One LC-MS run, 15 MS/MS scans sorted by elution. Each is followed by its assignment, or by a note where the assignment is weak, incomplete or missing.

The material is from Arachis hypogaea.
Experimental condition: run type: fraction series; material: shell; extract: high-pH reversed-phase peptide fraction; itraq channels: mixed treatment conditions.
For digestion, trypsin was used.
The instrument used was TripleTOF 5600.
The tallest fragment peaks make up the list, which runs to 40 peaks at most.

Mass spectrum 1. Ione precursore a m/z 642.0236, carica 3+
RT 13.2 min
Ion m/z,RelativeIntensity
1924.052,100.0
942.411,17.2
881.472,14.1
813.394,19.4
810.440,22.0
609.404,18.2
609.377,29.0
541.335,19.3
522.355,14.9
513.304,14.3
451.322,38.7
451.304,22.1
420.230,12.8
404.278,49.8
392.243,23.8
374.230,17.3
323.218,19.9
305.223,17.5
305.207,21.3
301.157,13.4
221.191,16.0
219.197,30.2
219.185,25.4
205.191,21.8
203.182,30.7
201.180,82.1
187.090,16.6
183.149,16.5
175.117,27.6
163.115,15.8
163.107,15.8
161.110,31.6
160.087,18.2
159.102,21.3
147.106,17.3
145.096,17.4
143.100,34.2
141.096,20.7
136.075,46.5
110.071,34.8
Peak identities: 1924.052 = precursor; 136.075 = immonium Y; 175.117 = y1; 392.243 = b1; 813.394 = b4
Ranking:
1) (+304.21)-SYEEEYVLK(+304.21)R (90%)

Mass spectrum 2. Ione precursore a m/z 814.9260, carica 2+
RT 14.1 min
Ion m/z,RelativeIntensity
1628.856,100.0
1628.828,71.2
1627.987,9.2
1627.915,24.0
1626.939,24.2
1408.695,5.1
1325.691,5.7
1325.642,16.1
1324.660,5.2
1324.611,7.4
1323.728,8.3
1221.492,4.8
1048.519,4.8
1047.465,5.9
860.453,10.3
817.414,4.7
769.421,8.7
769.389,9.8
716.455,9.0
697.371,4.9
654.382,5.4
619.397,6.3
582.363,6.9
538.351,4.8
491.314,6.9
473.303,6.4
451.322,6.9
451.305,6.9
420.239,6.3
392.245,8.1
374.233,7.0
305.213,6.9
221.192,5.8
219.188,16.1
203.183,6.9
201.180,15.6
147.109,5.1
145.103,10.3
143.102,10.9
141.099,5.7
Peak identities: 1628.856 = precursor; 860.453 = y4; 392.245 = b1; 451.322 = y1; 491.314 = b2; 305.213 = cleaved tag; 582.363 = y2; 473.303 = b2-18; 654.382 = b3
Ranking:
1) (+304.21)-SVYDYDMK(+304.21) (90%)

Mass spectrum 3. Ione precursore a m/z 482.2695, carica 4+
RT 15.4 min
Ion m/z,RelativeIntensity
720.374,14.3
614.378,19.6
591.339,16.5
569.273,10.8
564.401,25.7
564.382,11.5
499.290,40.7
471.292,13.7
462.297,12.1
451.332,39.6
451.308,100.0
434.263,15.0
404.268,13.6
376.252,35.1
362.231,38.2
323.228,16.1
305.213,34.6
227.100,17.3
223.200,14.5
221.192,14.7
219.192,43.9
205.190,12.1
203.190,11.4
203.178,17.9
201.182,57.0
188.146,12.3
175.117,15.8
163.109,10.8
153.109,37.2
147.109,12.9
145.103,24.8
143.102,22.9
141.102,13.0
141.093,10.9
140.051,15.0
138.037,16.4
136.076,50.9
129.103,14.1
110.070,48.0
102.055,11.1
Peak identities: 376.252 = b1; 305.213 = cleaved tag; 564.401 = y2; 591.339 = b3; 720.374 = b4; 102.055 = immonium E
Ranking:
1) (+304.21)-ASQEAPEPTFIK(+304.21) (90%)

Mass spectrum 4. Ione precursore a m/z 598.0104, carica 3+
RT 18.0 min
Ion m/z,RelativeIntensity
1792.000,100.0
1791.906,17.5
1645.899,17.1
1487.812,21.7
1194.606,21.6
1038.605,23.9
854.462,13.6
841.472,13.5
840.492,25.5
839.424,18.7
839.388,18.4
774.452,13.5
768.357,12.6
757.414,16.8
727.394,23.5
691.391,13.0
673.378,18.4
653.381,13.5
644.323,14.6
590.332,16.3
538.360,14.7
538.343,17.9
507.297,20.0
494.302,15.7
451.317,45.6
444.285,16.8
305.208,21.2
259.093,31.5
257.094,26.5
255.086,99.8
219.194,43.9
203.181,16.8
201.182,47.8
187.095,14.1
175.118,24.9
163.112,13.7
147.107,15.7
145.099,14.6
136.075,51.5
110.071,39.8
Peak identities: 451.317 = y1; 1038.605 = b6; 538.343 = y2; 653.381 = y3; 774.452 = b4-18
Ranking:
1) (+304.21)-RPFSVFTDSK(+304.21) (90%)

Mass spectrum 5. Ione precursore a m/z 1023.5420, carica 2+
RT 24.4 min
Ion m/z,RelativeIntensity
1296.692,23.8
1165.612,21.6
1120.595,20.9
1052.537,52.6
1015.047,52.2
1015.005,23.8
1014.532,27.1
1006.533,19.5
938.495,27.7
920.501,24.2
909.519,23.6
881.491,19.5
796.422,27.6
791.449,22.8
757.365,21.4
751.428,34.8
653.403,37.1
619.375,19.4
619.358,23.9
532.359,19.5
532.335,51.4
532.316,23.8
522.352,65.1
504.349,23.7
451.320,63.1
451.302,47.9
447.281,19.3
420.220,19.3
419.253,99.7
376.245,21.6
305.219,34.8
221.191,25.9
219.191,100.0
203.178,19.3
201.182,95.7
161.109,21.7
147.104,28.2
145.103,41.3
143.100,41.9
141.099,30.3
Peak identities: 419.253 = b1; 522.352 = y2; 451.320 = y1; 1052.537 = b7; 1015.047 = precursor-17^2+; 532.335 = b2; 653.403 = y3; 938.495 = b6; 1014.532 = precursor-18^2+; 1296.692 = y9; 504.349 = a2; 1165.612 = b8; 881.491 = y5; 619.375 = b3
Ranking:
1) (+304.21)-NISMGMNLNNMAK(+304.21) (99%)

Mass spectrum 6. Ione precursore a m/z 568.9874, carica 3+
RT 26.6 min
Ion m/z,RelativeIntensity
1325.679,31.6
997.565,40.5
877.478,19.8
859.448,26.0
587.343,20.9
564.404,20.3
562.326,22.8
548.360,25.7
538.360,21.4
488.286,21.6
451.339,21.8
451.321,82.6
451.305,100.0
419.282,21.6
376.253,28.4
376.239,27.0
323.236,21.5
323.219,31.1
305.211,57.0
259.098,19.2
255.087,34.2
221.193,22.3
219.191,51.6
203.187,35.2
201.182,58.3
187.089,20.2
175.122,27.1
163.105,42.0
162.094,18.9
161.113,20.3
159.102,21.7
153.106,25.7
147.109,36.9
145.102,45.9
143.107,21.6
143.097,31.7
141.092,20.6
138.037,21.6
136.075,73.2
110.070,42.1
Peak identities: 305.211 = cleaved tag; 376.253 = b1; 175.122 = y1; 859.448 = b6-18; 488.286 = y4; 587.343 = y5
Ranking:
1) (+304.21)-AGEDVTIQVALER (90%)

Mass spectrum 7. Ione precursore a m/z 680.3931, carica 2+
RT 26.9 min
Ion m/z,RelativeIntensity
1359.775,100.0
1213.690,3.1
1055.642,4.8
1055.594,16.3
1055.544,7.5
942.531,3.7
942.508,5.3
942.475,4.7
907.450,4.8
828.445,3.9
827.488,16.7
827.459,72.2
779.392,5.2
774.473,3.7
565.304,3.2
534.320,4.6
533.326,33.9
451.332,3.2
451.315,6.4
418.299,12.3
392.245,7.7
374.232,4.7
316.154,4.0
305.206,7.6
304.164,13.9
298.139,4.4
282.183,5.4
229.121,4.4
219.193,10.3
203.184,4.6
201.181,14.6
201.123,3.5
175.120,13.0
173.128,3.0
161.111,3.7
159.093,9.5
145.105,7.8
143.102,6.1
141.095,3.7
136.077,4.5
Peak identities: 827.459 = y7; 533.326 = b2; 304.164 = y2; 175.120 = y1; 418.299 = b1; 282.183 = int. PLA
Ranking:
1) (+304.21)-LDPLALEER (99%)

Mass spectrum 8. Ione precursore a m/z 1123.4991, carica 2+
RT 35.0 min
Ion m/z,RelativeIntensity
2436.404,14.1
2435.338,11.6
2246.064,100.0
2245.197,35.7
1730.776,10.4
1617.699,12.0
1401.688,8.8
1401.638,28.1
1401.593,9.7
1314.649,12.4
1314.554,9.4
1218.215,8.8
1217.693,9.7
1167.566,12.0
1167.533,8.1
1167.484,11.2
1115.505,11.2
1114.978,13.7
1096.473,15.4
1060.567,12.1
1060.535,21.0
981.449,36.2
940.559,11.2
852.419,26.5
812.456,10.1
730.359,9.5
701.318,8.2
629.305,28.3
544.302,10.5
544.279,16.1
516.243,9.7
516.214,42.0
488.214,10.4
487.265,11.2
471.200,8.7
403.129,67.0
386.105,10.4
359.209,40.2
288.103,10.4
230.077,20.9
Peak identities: 403.129 = b3; 516.214 = b4; 359.209 = y3; 981.449 = y9; 629.305 = b5; 852.419 = y8; 230.077 = int. ND; 544.279 = y5; 1096.473 = y10; 1114.978 = precursor-17^2+; 1617.699 = y15; 487.265 = y4; 288.103 = b2; 386.105 = b3-17; 1730.776 = y16; 1401.593 = y13; 730.359 = b6; 701.318 = y13^2+; 1167.533 = y11
Ranking:
1) (+42.01)-MNDLLTDSFADEGNHGQPSR (99%)

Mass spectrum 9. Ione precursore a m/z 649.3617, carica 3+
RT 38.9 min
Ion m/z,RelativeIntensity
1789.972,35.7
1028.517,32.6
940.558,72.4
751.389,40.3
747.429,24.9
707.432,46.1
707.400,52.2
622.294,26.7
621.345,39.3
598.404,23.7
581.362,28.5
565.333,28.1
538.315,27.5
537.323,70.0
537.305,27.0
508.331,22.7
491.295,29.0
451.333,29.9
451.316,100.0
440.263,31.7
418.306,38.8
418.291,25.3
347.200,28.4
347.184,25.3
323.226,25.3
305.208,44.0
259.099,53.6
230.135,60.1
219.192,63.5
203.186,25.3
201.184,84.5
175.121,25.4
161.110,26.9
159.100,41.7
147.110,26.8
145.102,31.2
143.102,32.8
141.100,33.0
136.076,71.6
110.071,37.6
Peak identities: 537.323 = y5; 707.432 = y7; 751.389 = b4; 440.263 = y4; 565.333 = b2; 175.121 = y1
Ranking:
1) (+304.21)-M(+15.99)LGEFELVGIPPAPR (90%)

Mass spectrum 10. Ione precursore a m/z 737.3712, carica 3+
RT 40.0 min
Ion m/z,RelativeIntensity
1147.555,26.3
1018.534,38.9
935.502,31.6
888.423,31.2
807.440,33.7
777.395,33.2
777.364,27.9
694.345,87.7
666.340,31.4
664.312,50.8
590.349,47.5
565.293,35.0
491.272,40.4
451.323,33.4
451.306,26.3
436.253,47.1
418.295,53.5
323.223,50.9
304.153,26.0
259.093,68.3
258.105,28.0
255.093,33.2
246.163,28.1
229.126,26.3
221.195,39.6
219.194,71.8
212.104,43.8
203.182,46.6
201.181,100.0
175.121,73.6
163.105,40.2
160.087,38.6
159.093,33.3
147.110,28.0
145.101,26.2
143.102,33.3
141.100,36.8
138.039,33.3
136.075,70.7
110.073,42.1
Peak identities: 694.345 = b3; 175.121 = y1; 436.253 = b1; 1018.534 = y9; 565.293 = b2; 666.340 = a3; 888.423 = y8-17; 777.364 = y7; 229.126 = y2-17; 1147.555 = y10
Ranking:
1) (+304.21)-MEELQQELQLSSDEAR (90%)

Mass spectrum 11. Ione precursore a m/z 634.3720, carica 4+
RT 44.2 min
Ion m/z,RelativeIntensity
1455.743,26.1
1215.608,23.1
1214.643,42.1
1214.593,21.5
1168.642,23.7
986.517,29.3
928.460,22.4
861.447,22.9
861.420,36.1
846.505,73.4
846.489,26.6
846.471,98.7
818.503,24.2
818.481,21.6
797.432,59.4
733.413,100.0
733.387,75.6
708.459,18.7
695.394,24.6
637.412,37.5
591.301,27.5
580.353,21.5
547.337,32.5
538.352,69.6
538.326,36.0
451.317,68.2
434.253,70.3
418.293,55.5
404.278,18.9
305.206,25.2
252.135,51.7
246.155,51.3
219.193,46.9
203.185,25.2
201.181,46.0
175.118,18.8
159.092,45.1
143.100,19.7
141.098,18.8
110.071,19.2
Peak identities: 733.413 = b4; 434.253 = b1; 538.352 = y2; 451.317 = y1; 637.412 = y3; 547.337 = b2; 846.489 = b5; 1168.642 = b9-18; 708.459 = y4
Ranking:
1) (+304.21)-EIEGLPATALGLAAQSAVSK(+304.21) (90%)

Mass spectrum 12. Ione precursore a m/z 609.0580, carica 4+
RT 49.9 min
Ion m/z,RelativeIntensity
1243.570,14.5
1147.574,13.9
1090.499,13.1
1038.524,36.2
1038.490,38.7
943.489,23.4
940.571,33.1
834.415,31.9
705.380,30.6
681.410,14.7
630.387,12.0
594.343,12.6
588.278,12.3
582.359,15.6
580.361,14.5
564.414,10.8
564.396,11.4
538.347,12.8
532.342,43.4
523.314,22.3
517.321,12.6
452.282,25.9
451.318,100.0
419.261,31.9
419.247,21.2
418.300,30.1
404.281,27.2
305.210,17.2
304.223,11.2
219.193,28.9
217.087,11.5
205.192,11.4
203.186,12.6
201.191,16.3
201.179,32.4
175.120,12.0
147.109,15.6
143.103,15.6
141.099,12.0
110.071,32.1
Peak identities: 451.318 = y1; 452.282 = b1; 943.489 = b6; 523.314 = b2; 582.359 = y2
Ranking:
1) (+304.21)-FAASFDMPGFLM(+15.99)SEMK(+304.21) (60%)
2) (+304.21)-FAASFDM(+15.99)PGFLMSEMK(+304.21) (25%)
Positional isomers that this scan does not fully resolve.

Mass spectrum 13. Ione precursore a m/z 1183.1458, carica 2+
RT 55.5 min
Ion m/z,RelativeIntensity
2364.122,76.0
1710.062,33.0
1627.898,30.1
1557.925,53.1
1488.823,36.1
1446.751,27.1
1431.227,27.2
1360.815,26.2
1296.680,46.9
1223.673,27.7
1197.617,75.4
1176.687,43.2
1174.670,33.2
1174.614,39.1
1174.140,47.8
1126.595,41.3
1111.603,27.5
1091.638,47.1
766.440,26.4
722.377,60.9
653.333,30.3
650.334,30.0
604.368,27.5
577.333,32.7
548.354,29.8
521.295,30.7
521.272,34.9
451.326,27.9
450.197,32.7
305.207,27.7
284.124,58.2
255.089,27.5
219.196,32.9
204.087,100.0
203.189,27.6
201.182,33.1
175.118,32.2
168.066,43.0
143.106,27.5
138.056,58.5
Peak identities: 1174.140 = precursor-18^2+; 1174.614 = precursor-17^2+; 1488.823 = y13; 175.118 = y1; 521.295 = b2; 650.334 = b3
Ranking:
1) (+304.21)-TDENIQQTVNVIEFLAAR (60%)

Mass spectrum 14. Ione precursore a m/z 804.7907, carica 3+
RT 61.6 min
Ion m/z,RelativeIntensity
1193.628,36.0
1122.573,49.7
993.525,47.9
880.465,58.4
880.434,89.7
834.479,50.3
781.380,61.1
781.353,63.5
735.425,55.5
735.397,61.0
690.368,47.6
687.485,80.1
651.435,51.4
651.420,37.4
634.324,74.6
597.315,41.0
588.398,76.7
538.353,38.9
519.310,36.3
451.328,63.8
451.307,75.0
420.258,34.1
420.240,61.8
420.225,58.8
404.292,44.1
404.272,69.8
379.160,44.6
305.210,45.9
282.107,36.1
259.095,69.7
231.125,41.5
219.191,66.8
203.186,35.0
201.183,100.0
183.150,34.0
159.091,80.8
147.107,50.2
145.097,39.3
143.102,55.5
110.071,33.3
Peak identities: 880.434 = b5; 634.324 = b3; 420.240 = b1; 781.380 = b4; 651.435 = y3; 1122.573 = b7; 993.525 = b6; 519.310 = b2
Ranking:
1) (+304.21)-DVDM(+15.99)VIEAVIENISLK(+304.21) (98%)

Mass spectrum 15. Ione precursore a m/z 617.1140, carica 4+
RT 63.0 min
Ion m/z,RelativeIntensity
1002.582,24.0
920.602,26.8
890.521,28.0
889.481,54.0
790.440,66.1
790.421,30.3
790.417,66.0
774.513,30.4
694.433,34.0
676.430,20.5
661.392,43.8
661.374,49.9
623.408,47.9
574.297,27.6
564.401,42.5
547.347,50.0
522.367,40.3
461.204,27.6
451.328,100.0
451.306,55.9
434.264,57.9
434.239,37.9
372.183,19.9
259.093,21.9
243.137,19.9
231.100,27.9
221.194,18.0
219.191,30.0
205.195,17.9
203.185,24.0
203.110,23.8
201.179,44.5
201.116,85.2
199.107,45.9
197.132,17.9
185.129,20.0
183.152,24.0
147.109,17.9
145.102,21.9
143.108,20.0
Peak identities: 889.481 = b5; 547.347 = b2; 661.374 = b3; 623.408 = y3; 694.433 = y4; 790.421 = b4; 920.602 = y6; 1002.582 = b6; 676.430 = y4-18
Ranking:
1) (+304.21)-ELNEVIALTEELLATAK(+304.21) (99%)